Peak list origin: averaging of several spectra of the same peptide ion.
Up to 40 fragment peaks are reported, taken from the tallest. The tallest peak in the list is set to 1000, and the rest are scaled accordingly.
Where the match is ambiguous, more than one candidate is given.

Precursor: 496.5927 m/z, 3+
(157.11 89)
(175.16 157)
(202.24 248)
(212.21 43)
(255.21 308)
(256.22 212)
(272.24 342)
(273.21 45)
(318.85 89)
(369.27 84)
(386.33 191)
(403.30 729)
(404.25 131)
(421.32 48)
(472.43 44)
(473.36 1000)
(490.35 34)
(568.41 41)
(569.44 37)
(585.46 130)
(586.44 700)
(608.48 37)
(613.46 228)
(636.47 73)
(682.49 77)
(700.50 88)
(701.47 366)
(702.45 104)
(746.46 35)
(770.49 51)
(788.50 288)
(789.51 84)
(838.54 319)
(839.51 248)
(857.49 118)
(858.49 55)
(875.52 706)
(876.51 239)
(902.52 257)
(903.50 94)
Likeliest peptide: VRM[Oxidation]PISSDLSNPR
Probability: 99%
Other contenders: none
PTMs: oxidation on M3; Chemical formula: C61H106N20O21S; Bonds covered: 9 of 12
Assignments: 175.16 y1; 202.24 b3^2; 255.21 y2-17; 272.24 y2; 369.27 y3-17; 386.33 y3; 403.30 b3; 404.25 b3 isotope; 472.43 a4; 473.36 y4; 568.41 y5-18; 585.46 a5; 586.44 y5; 613.46 b5; 682.49 b6-18; 700.50 b6; 701.47 y6; 702.45 y6 isotope; 788.50 y7; 789.51 y7 isotope; 857.49 y8-18; 875.52 y8; 876.51 y8 isotope; 902.52 b8; 903.50 b8 isotope

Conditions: Species of origin: Zea mays. The data were collected using HCD fragmentation. Fragment masses are of low resolution, good to about 0.5 m/z.